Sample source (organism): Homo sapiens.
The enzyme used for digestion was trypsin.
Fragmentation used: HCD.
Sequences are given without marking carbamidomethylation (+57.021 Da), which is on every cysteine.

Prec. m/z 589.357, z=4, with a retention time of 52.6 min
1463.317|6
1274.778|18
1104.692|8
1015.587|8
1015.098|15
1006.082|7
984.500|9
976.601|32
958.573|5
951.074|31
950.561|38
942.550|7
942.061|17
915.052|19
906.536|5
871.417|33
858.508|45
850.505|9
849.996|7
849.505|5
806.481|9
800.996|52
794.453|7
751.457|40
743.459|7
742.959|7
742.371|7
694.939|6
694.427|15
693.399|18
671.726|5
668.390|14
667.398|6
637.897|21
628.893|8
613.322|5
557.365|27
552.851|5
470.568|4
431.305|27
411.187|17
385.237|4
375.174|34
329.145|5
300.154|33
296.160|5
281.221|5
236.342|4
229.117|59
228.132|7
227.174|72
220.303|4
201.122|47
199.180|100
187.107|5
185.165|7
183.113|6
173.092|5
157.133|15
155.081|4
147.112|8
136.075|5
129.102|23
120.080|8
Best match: LLVEALDVNIGIKGLIFDRKK [99%]
Elemental formula: C109H188N28O29
Cleavages seen: 15 of 20
Peak assignments: 120.080 -> F immonium; 129.102 -> y1-H2O; 147.112 -> y1; 199.180 -> a2; 201.122 -> internal VE-CO; 227.174 -> b2; 228.132 -> internal NI; 229.117 -> internal VE; 300.154 -> internal VEA; 329.145 -> internal DVN; 431.305 -> y3; 552.851 -> y9²⁺; 628.893 -> y11-H2O²⁺; 637.897 -> y11²⁺; 693.399 -> y5; 694.427 -> y12²⁺; 742.959 -> y13-NH3²⁺; 743.459 -> y13-NH3²⁺ M+1; 751.457 -> y13²⁺; 800.996 -> y14²⁺; 806.481 -> y6; 849.505 -> y15-H2O²⁺; 849.996 -> y15-NH3²⁺; 850.505 -> y15-NH3²⁺ M+1; 858.508 -> y15²⁺; 906.536 -> y16-NH3²⁺; 915.052 -> y16²⁺; 942.061 -> y17-NH3²⁺; 950.561 -> y17²⁺; 958.573 -> y8-H2O; 976.601 -> y8; 1006.082 -> y18-H2O²⁺; 1015.098 -> y18²⁺; 1104.692 -> y9; 1274.778 -> y11